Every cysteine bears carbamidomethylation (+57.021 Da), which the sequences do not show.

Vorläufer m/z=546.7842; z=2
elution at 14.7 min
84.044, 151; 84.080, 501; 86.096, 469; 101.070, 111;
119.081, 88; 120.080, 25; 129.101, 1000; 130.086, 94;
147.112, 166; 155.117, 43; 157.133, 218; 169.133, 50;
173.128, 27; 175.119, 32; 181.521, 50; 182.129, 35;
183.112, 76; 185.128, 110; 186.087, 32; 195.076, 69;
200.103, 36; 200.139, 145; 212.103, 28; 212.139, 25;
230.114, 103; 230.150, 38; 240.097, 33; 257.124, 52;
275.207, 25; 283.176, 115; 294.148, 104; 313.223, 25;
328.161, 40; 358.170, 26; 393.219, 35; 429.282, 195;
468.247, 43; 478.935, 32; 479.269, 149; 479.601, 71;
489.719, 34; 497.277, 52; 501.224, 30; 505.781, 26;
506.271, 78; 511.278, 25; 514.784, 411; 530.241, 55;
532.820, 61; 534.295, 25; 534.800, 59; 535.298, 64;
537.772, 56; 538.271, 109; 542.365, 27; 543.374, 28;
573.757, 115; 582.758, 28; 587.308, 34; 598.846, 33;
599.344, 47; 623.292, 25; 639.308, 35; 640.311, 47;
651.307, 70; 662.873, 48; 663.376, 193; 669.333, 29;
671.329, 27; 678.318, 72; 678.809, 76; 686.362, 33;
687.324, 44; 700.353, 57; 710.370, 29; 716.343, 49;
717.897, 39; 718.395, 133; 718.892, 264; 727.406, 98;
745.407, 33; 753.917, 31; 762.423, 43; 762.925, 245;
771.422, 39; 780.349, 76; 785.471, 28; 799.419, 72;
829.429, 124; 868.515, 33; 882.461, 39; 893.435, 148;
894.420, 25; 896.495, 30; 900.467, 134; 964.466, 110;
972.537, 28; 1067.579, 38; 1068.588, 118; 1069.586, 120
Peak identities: 147.112 = y1+ +K | 294.148 = y2+ +M(ox) | 393.219 = y3+ +V | 651.307 = y5+ +EE | 780.349 = y6+ +E | 893.435 = y7+ +L | 964.466 = y8+ +A | 200.139 = b2+ +KA | 313.223 = b3+ +L | 700.353 = b6+ +EEE | 799.419 = b7+ +V | 129.101 = y1-H2O+ | 130.086 = y1-NH3+ | 230.150 = y2-CH4SO+ | 587.308 = y5-CH4SO+ | 716.343 = y6-CH4SO+ | 829.429 = y7-CH4SO+ | 900.467 = y8-CH4SO+ | 182.129 = b2-H2O+ | 183.112 = b2-NH3+ | 882.461 = b8-CH4SO+ | 771.422 = a7+ | 514.784 = precursor-CH4SO++ | 537.772 = precursor-H2O++ | 538.271 = precursor-NH3++ | 84.044 = Imm-E-H2O | 84.080 = Imm-K-NH3 | 86.096 = Imm-L/I
Sequence: KALEEEVM(ox)K
Match confidence: 0.99
Mods: oxidation on M8
Molecular formula: C46H81N11O17S
Theoretical neutral mass: 1091.5533 Da
Precursor error: +0.5 ppm
Explained intensity: 49%
Bond coverage: 7 of 8
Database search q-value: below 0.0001
Organism: Pisum sativum
Order taken from the database: none

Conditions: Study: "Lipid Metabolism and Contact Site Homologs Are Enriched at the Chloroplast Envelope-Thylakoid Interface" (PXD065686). The sample analysed here came from Lathyrus oleraceus. Conditions of this sample: material: chloroplast membrane fraction; extract: sucrose gradient membrane fraction, in-gel tryptic digest. Digestion enzyme: trypsin. The data come from Orbitrap Eclipse.